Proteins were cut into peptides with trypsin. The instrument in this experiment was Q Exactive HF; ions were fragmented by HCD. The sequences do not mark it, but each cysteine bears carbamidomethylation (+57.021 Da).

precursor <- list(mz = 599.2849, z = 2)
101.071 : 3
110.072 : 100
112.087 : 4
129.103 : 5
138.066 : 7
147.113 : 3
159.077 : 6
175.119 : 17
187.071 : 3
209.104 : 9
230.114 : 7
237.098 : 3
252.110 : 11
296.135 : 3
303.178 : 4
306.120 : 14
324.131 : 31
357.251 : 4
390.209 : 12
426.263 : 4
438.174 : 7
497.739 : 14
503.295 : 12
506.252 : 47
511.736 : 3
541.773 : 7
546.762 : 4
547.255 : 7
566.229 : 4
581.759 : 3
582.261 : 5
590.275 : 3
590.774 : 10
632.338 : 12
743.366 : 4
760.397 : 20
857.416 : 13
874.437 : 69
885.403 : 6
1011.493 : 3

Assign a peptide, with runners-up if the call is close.
DAHNQELSQR, 0.99

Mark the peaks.
y1	175.119
y2	303.178
y3	390.209
y4	503.295
y5	632.338
y6	760.397
y7	874.437
y8	1011.493
y8^2	506.252
y9^2	541.773
b2	187.071
b3	324.131
b4	438.174
b5	566.229
y6-NH3	743.366
y7-NH3	857.416
y8-NH3^2	497.739
b3-H2O	306.120
a2	159.077
a3	296.135
prec-H2O^2	590.275
prec-NH3^2	590.774
AH internal	209.104
HN internal	252.110
imm Q	101.071
imm H	110.072
imm R-NH3	112.087

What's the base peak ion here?
Ion: imm H. m/z: 110.072. Corresponds to the immonium ion of histidine.